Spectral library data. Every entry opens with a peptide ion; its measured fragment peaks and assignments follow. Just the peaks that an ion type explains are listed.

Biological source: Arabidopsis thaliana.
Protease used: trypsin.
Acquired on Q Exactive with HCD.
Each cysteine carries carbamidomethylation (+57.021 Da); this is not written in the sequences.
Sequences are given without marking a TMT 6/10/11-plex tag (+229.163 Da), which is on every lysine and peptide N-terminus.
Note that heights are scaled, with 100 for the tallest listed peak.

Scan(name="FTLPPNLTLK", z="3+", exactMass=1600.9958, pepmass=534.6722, ions=[(187.144,4,"internal-TL-CO"),(212.103,4,"internal-PN"),(215.138,2,"internal-TL"),(230.169,9,"cleaved tag"),(309.155,15,"internal-PPN"),(349.243,1,"a1"),(376.275,38,"y1"),(377.234,5,"b1"),(422.239,2,"internal-LPPN"),(457.798,1,"y6++"),(460.273,5,"b2-H2O"),(478.285,35,"b2"),(489.359,44,"y2"),(497.318,2,"y7-H2O++"),(497.813,3,"y7-NH3++"),(506.326,4,"y7++"),(563.376,11,"a3"),(572.396,1,"y3-H2O"),(573.358,7,"b3-H2O"),(590.408,39,"y3"),(591.368,100,"b3"),(685.481,1,"y4-H2O"),(688.423,2,"b4"),(703.490,8,"y4"),(799.529,2,"y5-H2O"),(800.510,2,"y5-NH3"),(817.532,6,"y5"),(871.525,4,"a6"),(896.573,1,"y6-H2O"),(897.562,4,"y6-NH3"),(899.517,23,"b6"),(914.585,7,"y6")])
ID confidence: confident, 99%

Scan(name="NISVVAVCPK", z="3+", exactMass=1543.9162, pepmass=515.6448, ions=[(133.043,18,"C(cam) immonium"),(143.118,3,"internal-VA-CO"),(171.113,2,"internal-VA"),(230.170,12,"cleaved tag"),(232.112,1,"internal-VC-CO"),(237.168,12,"y2++"),(260.106,2,"internal-VC"),(317.181,6,"y3++"),(344.213,5,"b1"),(376.275,32,"y1"),(429.300,2,"a2"),(457.297,7,"b2"),(473.328,100,"y2"),(526.318,8,"b3-H2O"),(544.329,21,"b3"),(616.333,2,"y3-NH3"),(625.387,8,"b4-H2O"),(633.359,25,"y3"),(643.397,64,"b4"),(714.472,3,"a5"),(732.428,7,"y4"),(742.466,42,"b5"),(785.510,2,"a6"),(803.464,4,"y5"),(813.503,50,"b6"),(884.582,1,"a7"),(912.572,9,"b7")])
ID confidence: confident, 99%